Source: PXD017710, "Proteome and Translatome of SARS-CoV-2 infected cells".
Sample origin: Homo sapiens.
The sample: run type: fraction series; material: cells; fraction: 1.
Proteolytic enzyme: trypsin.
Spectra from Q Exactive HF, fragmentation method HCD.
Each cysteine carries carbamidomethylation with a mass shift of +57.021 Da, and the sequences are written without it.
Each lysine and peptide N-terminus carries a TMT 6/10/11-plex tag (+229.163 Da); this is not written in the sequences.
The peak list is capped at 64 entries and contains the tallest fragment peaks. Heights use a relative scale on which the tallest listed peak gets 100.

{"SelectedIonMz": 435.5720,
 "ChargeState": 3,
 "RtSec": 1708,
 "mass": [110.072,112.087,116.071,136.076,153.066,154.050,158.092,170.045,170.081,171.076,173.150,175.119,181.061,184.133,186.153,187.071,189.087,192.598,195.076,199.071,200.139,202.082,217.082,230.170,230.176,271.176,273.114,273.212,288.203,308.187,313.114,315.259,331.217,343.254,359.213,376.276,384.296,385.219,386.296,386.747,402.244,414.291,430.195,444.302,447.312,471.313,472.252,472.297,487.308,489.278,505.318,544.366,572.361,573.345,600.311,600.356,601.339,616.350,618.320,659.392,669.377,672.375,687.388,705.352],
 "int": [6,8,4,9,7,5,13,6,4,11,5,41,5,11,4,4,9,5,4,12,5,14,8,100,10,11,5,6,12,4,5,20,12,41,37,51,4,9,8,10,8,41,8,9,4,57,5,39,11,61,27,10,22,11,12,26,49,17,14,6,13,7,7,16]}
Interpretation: LAGESESNLR
Confidence: 99%
Formula: C51[13C]4H94N15[15N]O20; Error: +0.5 ppm; Explained intensity: 58%; Bonds covered: 9 of 9; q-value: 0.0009; Neutral mass: 1303.694 Da
Peak labels: R-NH3 immonium 112.087, y1-NH3 158.092, y1 175.119, internal GE 187.071, internal ES-CO 189.087, internal ES-H2O 199.071, internal SN 202.082, internal ES 217.082, tag ion 230.170, y2-NH3 271.176, y2 288.203, a1 315.259, b1 343.254, y3-NH3 385.219, a2 386.296, y3 402.244, b2 414.291, b3 471.313, y4-NH3 472.252, y4 489.278, a4 572.361, y5-H2O 600.311, b4 600.356, y5 618.320, a5 659.392, b5-H2O 669.377, b5 687.388, y6 705.352